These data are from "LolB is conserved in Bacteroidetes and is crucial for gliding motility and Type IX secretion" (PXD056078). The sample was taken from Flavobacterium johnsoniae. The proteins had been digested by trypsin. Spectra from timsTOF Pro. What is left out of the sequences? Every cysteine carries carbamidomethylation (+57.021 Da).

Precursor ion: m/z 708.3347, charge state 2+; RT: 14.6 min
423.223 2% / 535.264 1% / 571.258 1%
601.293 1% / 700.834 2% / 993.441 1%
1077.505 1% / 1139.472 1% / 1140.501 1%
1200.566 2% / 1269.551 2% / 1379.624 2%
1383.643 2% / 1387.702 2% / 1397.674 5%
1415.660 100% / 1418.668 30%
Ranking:
1. SQQTNRYDFEK - 0.90
Elemental formula: C60H90N18O22 | Precursor mass error: +5.0 ppm | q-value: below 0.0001 | From protein: Aminopeptidase (SAMN05444388_11423, A0A1M5UJM0) | Residues: 449-459 | Protein's organism: Flavobacterium johnsoniae | Stretches of unproven order: S1-Q2, Q3-D8
Peak labels: 423.22 is y3, 993.44 is b8, 1140.50 is b9, 1200.57 is y9, 1269.55 is b10, 1415.66 is p